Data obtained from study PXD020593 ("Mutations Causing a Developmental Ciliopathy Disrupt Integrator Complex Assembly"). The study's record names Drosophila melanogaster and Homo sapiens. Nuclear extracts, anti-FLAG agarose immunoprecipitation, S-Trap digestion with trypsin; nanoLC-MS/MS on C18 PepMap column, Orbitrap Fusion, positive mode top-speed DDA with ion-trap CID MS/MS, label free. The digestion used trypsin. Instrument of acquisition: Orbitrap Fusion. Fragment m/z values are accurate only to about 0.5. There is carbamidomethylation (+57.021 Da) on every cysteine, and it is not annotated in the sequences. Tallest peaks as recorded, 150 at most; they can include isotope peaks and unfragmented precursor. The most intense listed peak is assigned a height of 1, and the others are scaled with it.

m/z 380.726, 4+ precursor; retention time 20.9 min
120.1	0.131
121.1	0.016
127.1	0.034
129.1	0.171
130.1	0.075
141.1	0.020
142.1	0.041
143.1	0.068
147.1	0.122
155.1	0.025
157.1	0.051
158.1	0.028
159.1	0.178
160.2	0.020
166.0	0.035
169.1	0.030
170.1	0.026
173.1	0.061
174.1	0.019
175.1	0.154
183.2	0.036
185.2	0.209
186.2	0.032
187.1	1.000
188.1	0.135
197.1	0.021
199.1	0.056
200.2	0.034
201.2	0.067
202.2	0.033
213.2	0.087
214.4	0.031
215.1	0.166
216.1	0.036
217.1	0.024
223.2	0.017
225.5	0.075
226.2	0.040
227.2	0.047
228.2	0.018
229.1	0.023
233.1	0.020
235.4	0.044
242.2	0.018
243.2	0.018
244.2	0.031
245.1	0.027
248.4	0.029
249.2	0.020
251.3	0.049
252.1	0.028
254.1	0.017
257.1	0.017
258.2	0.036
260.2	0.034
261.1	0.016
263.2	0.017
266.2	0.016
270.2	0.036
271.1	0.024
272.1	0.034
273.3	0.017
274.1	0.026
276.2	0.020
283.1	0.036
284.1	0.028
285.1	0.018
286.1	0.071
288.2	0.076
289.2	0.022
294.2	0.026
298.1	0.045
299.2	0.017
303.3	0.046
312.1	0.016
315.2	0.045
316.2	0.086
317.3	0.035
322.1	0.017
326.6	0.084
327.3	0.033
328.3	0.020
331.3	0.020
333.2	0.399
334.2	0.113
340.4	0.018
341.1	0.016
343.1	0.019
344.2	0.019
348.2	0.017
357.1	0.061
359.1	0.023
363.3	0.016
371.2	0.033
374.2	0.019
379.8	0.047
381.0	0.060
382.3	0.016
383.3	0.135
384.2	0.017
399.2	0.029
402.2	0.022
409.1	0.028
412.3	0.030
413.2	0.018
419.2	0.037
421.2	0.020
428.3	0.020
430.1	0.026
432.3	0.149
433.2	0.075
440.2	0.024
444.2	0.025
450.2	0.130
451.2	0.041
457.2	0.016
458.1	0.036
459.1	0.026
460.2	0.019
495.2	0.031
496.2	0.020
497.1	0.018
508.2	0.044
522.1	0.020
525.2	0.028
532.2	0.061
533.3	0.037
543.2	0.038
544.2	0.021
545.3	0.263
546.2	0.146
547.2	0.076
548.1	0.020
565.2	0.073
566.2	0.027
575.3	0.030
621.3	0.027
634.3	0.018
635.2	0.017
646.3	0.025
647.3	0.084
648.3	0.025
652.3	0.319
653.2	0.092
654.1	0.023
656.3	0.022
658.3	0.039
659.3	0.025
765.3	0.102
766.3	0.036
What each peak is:
175.1 y1 +R
450.2 y3 +FK
565.2 y4 +D
652.3 y5 +S
765.3 y6 +L
383.3 y6++
357.1 b3 +IKD
543.2 b5 +VS
656.3 b6 +L
432.3 y3-H2O
326.6 y5++ or y8+++
120.1 F immonium
451.2 y3 M+1
566.2 y4 M+1
653.2 y5 M+1
766.3 y6 M+1
Proposed peptide: IKDVSLVLSDFKR [99%]
Calculated mass: 1518.8770 Da
Explained intensity: 19%
Backbone bonds with an ion: 8 of 12
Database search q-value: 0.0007
From protein: LD11307p (Dmel\CG8545, A1Z909)
Organism: Drosophila melanogaster
Order taken from the database: I1-D3, V4-S5, F11-K12